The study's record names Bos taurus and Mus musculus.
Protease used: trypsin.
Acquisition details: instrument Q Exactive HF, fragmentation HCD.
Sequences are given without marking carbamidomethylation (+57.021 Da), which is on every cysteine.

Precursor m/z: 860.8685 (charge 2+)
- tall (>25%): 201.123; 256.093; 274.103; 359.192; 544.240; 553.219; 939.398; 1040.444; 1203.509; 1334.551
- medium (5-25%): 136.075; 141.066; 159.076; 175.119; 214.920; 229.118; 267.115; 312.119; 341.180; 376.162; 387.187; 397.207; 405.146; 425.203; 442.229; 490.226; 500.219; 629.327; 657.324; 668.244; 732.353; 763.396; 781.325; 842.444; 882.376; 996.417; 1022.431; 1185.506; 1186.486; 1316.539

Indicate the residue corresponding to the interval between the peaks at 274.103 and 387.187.
The separation is 113.084, consistent with leucine or isoleucine (L/I) at residue mass 113.084.

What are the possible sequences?
GTDIMYTGTLDCW(+31.99)R [very likely]

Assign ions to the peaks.
175.119,y1
553.219,y3
668.244,y4
781.325,y5
882.376,y6
939.398,y7
1040.444,y8
1203.509,y9
1334.551,y10
159.076,b2
274.103,b3
387.187,b4
376.162,y2-17
1022.431,y8-18
1185.506,y9-18
1186.486,y9-17
1316.539,y10-18
141.066,b2-18
256.093,b3-18
500.219,b5-18
359.192,a4
201.123,int(DI-28)
229.118,int(DI)
136.075,immonium Y

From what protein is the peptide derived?
ADP/ATP translocase 2 (SLC25A5, Q8SQH5, Bos taurus), residues 246 to 259 (other genes whose proteins hold it: 1).